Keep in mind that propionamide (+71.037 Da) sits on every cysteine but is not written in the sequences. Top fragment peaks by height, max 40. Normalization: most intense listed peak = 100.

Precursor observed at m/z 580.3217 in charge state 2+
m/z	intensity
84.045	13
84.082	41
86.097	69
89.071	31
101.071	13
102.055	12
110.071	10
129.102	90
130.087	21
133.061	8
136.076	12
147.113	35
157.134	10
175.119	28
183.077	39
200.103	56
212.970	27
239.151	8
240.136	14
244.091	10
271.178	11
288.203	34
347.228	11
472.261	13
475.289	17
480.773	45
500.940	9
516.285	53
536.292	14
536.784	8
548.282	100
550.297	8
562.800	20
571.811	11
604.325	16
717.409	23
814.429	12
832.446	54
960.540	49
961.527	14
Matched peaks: {"y1": 147.113, "y3": 347.228, "y4": 475.289, "y5": 604.325, "y6": 717.409, "y7": 832.446, "y8": 960.540, "y8++": 480.773, "b2": 200.103, "y1-H2O": 129.102, "y1-NH3": 130.087, "y7-H2O": 814.429, "y8-NH3++": 472.261, "y9-NH3++": 536.292, "b2-NH3": 183.077, "precursor-NH3++": 571.811, "immonium E-H2O": 84.045, "immonium K-NH3": 84.082, "immonium L/I": 86.097, "immonium Q": 101.071, "immonium E": 102.055}
Peptide: AQKDIEQSIK
ID confidence: 0.99
PTMs: none
Formula: C49H86N14O18
Cleavages seen: 7 of 9
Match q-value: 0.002

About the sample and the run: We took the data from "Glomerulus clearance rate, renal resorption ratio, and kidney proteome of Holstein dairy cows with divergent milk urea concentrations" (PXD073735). Organism(s): Bos taurus. Sample details: strain: German Holstein; material: kidney cortex and medulla; medium: total mixed ration, 15% crude protein. enzyme=trypsin. Instrument: Q Exactive HF.